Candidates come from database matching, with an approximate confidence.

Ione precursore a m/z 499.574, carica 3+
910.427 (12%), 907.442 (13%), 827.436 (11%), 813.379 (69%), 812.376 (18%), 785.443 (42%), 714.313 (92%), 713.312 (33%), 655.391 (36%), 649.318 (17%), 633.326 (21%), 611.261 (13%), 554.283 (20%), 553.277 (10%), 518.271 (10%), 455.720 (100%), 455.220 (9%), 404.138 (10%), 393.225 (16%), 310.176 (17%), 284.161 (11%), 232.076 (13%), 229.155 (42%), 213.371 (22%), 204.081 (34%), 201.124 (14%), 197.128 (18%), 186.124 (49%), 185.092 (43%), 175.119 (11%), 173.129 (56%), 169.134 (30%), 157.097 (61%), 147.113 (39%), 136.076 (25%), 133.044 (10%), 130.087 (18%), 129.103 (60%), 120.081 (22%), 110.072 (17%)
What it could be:
1. C[+57.0215]APGFHGDPGVLGGR (prob. 90%)
Molecular formula: C64H97N21O19S; Theoretical neutral mass: 1495.6990 Da; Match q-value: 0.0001; From protein: Laminin subunit alpha-2 isoform X1 (lama2, A0AC58I1T2); Protein's organism: Danio rerio; Order taken from the database: C1-A2, P3-H6, G7-D8, P9-G14
Marked peaks:
110.07 → imm(H)
120.08 → imm(F)
133.04 → a1
175.12 → y1
204.08 → a2
232.08 → b2
633.33 → y13^2
655.39 → y7
827.44 → y9
Probably mixed in: SPVC[+57.0215]GWYK [z=2] - y1 147.11, b2 185.09, b3 284.16, y2 310.18, y4 553.28, y5 713.31, y6 812.38

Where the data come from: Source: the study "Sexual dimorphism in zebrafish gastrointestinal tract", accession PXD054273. Biological source: Danio rerio. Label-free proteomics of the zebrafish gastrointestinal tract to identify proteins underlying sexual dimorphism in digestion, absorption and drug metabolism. Sample details: material: gastrointestinal tract. Protein digestion was performed with trypsin. Which instrument and fragmentation? Q Exactive HF and HCD.